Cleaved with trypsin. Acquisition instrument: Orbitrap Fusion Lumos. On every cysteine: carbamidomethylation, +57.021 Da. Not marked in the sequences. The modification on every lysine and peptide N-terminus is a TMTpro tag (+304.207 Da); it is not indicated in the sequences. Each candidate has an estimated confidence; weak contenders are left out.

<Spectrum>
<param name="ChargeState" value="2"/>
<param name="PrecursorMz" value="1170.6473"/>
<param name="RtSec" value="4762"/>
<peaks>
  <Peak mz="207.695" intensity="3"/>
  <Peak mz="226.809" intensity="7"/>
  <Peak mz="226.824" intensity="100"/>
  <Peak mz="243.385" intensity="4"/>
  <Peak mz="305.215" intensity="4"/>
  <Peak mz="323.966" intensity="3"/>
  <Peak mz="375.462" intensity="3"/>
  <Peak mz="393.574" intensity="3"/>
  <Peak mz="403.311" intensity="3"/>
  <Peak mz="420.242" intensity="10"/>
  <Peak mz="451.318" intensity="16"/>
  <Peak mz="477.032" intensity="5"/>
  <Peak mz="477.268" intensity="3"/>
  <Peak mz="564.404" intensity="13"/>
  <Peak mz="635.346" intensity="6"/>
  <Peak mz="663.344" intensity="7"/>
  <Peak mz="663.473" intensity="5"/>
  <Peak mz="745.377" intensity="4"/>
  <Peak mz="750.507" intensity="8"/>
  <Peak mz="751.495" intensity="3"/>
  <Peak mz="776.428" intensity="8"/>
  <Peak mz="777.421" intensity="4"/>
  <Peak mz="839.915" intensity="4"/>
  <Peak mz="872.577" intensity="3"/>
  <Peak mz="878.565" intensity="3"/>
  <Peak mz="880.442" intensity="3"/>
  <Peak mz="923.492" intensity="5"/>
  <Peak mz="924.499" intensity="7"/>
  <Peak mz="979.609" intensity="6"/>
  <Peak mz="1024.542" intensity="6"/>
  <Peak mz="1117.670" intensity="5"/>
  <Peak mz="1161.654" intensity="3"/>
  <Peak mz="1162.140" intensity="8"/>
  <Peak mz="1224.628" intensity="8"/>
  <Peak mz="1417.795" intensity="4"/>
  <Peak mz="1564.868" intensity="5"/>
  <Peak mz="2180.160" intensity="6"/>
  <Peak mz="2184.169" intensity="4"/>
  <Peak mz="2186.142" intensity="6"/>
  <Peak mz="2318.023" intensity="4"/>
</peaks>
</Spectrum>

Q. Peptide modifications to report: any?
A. The answer is no.

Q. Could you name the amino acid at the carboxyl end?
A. Lysine, written K.

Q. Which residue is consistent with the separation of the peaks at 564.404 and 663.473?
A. Measured gap 99.069 versus residue mass 99.068: a match to valine (V).

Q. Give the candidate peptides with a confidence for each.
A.
  DGWLFTAEHTQSVLK (confident, 99%)

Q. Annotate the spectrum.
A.
305.215	intact tag
420.242	b1+
451.318	y1+
477.268	b2+
564.404	y2+
635.346	a3+
663.344	b3+
663.473	y3+
750.507	y4+
776.428	b4+
878.565	y5+
880.442	b13-NH3++
923.492	b5+
979.609	y6+
1024.542	b6+
1162.140	prec-NH3++
1224.628	b8+
1417.795	y10+
1564.868	y11+

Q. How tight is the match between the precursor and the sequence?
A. Calc. m/z 1170.6458, error +1.3 ppm.

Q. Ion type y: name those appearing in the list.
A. y1, y2, y3, y4, y5, y6, y10 and y11.

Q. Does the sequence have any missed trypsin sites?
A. None present.